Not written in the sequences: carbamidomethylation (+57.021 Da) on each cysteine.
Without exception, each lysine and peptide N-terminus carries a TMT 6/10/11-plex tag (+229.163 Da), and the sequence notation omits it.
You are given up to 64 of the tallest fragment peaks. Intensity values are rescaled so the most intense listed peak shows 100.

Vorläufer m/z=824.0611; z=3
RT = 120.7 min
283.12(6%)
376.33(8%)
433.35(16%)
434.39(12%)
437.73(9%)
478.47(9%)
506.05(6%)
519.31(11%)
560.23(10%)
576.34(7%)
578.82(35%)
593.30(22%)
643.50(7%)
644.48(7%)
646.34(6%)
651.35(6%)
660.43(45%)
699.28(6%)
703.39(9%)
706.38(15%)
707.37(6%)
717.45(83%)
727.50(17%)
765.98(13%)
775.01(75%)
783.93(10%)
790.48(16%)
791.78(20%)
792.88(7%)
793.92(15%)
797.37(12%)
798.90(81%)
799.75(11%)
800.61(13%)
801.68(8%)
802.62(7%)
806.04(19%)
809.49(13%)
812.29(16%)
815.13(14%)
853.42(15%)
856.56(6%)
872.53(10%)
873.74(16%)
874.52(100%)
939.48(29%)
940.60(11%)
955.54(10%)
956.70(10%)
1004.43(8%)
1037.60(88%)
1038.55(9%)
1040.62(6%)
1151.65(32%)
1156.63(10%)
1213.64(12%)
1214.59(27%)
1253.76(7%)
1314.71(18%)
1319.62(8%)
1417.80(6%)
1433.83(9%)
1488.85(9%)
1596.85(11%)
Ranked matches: {"HSCIFPGQYNPSFISDESR": "99%"}
Elemental formula: C106[13C]4H161N28[15N]O34S
Precursor error: +1.2 ppm
Explained intensity: 61%
Cleavages seen: 10 of 18
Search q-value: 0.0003
Protein: Protein HEG homolog 1 (HEG1, Q9ULI3)
Species: Homo sapiens
Measured neutral mass: 2469.161 Da
Matched peaks:
b5	874.52
y9	1037.60
b10^2	717.45
y14^2	798.90
b9^2	660.43
b8^2	578.82
y10	1151.65
b14^2	939.48
y5	593.30
y11	1314.71
b4	727.50
y6	706.38
y7	853.42
b12^2	809.49
b11^2	765.98
b12-H2O^2	800.61
y9^2	519.31
y14	1596.85
b8	1156.63
y15^2	872.53
b10	1433.83
b5^2	437.73
y9 M+1	1038.55
b9	1319.62
b16^2	1040.62
b9-H2O^2	651.35
b5-H2O	856.56
y6 M+1	707.37

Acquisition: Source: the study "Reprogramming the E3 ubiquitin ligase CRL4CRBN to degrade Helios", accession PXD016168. The sample analysed here came from Homo sapiens. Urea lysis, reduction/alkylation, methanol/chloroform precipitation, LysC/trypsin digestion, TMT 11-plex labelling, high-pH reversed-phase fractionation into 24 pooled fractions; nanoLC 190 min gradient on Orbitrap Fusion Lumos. Conditions of this sample: run type: fraction series; strain: Jurkat; material: cells; health: T-cell acute lymphoblastic leukemia cell line; time: 4 hours; tmt channels: vehicle (DMSO) x3, ALV1 1 µM, ALV2 1 µM; fraction: 13. Digested with trypsin. The measurements used Orbitrap Fusion Lumos as the mass spectrometer and CID for fragmentation. Fragment tolerance: 0.5 m/z.